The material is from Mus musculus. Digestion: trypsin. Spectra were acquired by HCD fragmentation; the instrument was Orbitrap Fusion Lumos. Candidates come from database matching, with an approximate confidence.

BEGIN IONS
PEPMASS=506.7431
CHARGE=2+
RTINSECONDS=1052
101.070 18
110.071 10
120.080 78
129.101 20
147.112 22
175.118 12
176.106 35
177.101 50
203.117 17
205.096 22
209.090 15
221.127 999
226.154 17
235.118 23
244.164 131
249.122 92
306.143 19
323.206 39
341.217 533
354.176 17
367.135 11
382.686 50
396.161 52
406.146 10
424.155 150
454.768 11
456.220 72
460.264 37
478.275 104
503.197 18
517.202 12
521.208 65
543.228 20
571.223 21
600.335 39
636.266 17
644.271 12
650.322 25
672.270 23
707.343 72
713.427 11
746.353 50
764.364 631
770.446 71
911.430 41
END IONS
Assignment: TFGGGDHPPK
Conf.: firm
Mods: none; Molecular formula: C45H65N13O14; Calculated monoisotopic mass: 1011.4774 Da; Precursor mass error: -5.7 ppm; Matched intensity: 85%; Bond coverage: 8 of 9; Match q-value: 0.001; Residues whose order the peaks leave open: G5-D6
Labelled peaks: y1 at 147.112; y2 at 244.164; y3 at 341.217; y4 at 478.275; y6 at 650.322; y7 at 707.343; y7^2+ at 354.176; y8 at 764.364; y8^2+ at 382.686; y9 at 911.430; y9^2+ at 456.220; b2 at 249.122; b3 at 306.143; b7 at 672.270; y1-18 at 129.101; y2-18 at 226.154; y3-18 at 323.206; y4-18 at 460.264; y8-18 at 746.353; b6-18 at 517.202; a2 at 221.127; a7 at 644.271; internal-FG-28 at 177.101; internal-FG at 205.096; internal-HP at 235.118; internal-GGDH at 367.135; H immonium at 110.071; F immonium at 120.080